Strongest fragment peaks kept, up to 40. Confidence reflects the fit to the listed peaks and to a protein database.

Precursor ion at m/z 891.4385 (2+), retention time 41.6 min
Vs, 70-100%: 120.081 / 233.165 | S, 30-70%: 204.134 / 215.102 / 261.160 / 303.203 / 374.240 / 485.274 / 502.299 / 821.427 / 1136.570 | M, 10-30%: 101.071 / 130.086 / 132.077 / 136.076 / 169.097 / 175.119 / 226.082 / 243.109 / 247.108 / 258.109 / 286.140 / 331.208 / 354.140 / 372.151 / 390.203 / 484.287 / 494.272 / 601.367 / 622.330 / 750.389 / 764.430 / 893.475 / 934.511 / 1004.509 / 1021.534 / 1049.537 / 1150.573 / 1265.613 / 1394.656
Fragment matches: no ion series assigned
Possible peptides: no reliable match
Precursor neutral mass: 1780.862 Da

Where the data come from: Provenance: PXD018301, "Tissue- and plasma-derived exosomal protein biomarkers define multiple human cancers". Species listed for the study: Homo sapiens and Mus musculus. The sample: strain: 4T1 (breast cancer cell line); material: exosomes from cell culture supernatant; extract: sequential ultracentrifugation, tryptic digest. Proteolysis: trypsin. Precursors were fragmented using HCD.